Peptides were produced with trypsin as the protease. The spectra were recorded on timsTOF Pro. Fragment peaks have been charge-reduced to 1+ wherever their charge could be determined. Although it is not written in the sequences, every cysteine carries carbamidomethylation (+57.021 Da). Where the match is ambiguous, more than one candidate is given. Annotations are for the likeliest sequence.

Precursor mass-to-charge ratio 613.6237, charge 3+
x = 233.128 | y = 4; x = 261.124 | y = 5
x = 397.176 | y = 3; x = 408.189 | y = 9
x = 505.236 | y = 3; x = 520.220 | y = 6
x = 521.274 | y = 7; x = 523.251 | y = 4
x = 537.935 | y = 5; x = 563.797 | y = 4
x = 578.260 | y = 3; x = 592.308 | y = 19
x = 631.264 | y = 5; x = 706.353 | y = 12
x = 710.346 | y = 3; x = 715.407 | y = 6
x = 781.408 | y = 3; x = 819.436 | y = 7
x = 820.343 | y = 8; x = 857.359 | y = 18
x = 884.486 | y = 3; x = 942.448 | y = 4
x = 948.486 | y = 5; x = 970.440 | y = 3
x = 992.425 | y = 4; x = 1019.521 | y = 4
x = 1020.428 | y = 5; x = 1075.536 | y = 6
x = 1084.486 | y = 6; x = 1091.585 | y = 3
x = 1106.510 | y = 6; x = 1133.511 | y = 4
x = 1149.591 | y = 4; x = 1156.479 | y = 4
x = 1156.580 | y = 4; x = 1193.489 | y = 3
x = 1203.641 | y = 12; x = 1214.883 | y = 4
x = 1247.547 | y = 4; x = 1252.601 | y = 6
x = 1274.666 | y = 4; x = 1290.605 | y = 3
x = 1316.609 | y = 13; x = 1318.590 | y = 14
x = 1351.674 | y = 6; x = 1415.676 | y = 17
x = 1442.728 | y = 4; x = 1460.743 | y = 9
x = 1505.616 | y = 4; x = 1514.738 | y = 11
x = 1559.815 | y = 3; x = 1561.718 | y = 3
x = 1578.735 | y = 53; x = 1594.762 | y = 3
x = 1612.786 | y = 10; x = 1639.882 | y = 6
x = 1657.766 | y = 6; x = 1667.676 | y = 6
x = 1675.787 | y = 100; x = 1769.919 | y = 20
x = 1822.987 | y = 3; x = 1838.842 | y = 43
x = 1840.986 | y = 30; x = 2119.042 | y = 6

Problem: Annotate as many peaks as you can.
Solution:
408.189: y3
521.274: y4
592.308: y5
706.353: y6
819.436: y7
948.486: y8
1019.521: y9
1156.580: y10
1316.609: y11
1415.676: y12
1675.787: y14
261.124: b2
523.251: b4
820.343: b6
1020.428: b8
1133.511: b9
1247.547: b10
1318.590: b11
884.486: y8-CH4SO
1252.601: y11-CH4SO
1351.674: y12-CH4SO
1514.738: y13-CH4SO
1561.718: y13-NH3
1657.766: y14-H2O
505.236: b4-H2O
233.128: a2
992.425: a8
520.220: int PYVC

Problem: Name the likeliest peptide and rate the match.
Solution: YPYVCHAELNAIM[Oxidation]NK - secure, 99%

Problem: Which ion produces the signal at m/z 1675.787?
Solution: For m/z 1675.787, the assignment is y14: the last 14 residues (PYVCHAELNAIMNK), charge 1+.

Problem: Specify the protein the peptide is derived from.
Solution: Deoxycytidylate deaminase (Dctd, Q8K2D6), residues 79 to 93.

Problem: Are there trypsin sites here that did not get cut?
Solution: No site was missed.

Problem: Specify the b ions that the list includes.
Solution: b2, b4, b6, b8, b9, b10 and b11.